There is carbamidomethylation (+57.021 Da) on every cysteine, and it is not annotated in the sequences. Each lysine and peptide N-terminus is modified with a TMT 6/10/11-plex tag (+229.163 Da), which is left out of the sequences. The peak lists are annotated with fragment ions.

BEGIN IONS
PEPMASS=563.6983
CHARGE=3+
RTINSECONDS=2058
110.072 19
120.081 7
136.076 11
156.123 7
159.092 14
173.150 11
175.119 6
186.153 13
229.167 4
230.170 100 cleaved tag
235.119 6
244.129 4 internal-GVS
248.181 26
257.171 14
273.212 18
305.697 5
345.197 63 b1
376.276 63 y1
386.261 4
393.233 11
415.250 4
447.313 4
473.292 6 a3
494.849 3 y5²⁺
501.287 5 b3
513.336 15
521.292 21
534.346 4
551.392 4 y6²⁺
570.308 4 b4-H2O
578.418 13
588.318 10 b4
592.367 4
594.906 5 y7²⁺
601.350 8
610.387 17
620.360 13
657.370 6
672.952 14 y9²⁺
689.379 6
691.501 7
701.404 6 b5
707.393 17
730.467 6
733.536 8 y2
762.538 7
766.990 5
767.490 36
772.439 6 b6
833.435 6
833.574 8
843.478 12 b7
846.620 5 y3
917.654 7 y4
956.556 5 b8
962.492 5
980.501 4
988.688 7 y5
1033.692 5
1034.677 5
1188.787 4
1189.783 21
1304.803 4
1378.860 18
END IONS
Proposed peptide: N[+0.9840]GVSLAALKK
Confidence: 0.99
Chemical formula: C68[13C]12H140N15[15N]3O20; Monoisotopic mass: 1688.0805 Da; Backbone bonds with an ion: 8 of 9

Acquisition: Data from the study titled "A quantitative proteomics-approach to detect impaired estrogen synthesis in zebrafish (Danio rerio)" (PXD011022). Species sampled: Danio rerio. For digestion, trypsin was used. For these measurements the instrument was Q Exactive.